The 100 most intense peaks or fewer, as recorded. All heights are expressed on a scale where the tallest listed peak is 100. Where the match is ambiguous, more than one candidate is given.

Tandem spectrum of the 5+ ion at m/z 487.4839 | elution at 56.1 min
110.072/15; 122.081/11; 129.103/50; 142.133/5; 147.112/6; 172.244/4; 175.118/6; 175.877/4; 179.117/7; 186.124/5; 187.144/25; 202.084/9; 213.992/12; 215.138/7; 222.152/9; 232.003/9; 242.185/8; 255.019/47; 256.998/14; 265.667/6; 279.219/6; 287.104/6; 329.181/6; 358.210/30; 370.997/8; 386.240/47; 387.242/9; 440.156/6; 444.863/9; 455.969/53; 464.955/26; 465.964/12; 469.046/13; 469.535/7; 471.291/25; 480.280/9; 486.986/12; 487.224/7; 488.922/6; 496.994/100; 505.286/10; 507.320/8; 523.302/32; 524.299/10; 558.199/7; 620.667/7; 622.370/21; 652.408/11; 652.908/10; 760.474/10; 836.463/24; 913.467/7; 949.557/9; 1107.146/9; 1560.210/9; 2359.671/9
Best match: GKATISNDGATILKLLDVVHPAAK as its M+1 isotope [strong]
Share of listed intensity explained: 35% | From protein: T-complex protein 1 subunit eta (CCT7, Q99832) | Residues: 54-77 | Organism: Homo sapiens | Residues whose order the peaks leave open: G1-K2, A3-T4, S6-I12, L13-L15, D17-V18, P21-A23
Assignments: [(129.103, "y1-H2O+"), (386.240, "y4+"), (523.302, "y5+"), (358.210, "b4+"), (471.291, "b5+"), (836.463, "y8+"), (622.370, "y6+"), (110.072, "imm(H)"), (652.408, "y12++"), (652.908, "y12++ isotope"), (949.557, "y9+"), (387.242, "y4+ isotope"), (147.112, "y1+"), (186.124, "b2+")]

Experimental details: organism=Homo sapiens. The proteins were cleaved with trypsin. Fragmentation = HCD.